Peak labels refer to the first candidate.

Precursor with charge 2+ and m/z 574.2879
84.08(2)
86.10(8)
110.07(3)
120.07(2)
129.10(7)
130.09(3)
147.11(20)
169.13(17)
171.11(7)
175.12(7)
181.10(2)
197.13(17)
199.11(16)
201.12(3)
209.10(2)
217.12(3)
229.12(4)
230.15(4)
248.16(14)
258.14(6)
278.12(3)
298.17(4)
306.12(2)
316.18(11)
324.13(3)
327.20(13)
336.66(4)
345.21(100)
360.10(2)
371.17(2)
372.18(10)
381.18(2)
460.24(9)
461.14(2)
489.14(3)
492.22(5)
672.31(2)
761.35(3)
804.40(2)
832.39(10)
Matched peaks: 120.07 = y1+, 316.18 = y3+, 209.10 = b2+, 324.13 = b3+, 492.22 = b5+, 761.35 = b8+, 381.18 = b8++, 832.39 = b9+, 201.12 = y2-H2O+, 298.17 = y3-H2O+, 306.12 = b3-H2O+, 672.31 = b7-H2O+, 336.66 = b7-H2O++, 372.18 = b8-H2O++, 804.40 = a9+, 110.07 = imm. H
Interpretation: HADPAPTAAPVT [99%]
Theoretical neutral mass: 1146.5669 Da
Mass error: -5.0 ppm
Share of listed intensity explained: 21%
Bonds covered: 6 of 11
Protein: Lipoprotein (NITMOv2_1474, A0A0K2GAC5)
Position in protein: 223-234
Taxon: Nitrospira moscoviensis

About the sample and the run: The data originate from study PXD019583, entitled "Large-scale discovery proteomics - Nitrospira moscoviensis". The biological source of the sample is Nitrospira moscoviensis. Deep discovery proteomics of the nitrite-oxidizing bacterium Nitrospira moscoviensis grown on nitrite in a membrane bioreactor, to confirm expression of a genome-scale metabolic model. A soluble/whole-cell protein digest was split into 8 high pH reversed-phase fractions, and a membrane protein fraction was digested with five protease schemes; each was injected in duplicate. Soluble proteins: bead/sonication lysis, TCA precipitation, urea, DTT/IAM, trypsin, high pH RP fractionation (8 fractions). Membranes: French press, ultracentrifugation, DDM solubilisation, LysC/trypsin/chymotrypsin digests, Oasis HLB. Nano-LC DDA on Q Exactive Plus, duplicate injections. Peptides were generated by digestion with trypsin.